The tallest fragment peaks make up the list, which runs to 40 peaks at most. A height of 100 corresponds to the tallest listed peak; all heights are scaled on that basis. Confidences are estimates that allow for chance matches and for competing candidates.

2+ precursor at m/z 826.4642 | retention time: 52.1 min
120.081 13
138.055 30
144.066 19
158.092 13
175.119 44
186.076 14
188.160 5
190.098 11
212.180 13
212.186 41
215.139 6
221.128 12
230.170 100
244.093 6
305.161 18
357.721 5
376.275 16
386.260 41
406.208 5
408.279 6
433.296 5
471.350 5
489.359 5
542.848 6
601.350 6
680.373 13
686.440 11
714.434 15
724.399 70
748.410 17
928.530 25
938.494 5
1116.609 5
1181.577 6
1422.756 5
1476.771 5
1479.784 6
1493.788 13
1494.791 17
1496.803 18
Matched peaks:
y1 175.12
y6 724.40
y8 938.49
y10 1181.58
b2 471.35
b4 714.43
b6 928.53
b8 1116.61
y1-17 158.09
y2-17 305.16
y3-17 406.21
a4 686.44
K(+229.16)NE internal 601.35
immonium F 120.08
intact tag 230.17
Top candidate: IK(+229.16)NEVDSTLTFR (medium, 80%)

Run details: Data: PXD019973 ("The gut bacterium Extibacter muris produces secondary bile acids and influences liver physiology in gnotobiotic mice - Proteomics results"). The sample analysed here came from Mus musculus. Experimental condition: material: liver. Proteins were digested with trypsin. What were the spectra measured on? Q Exactive HF.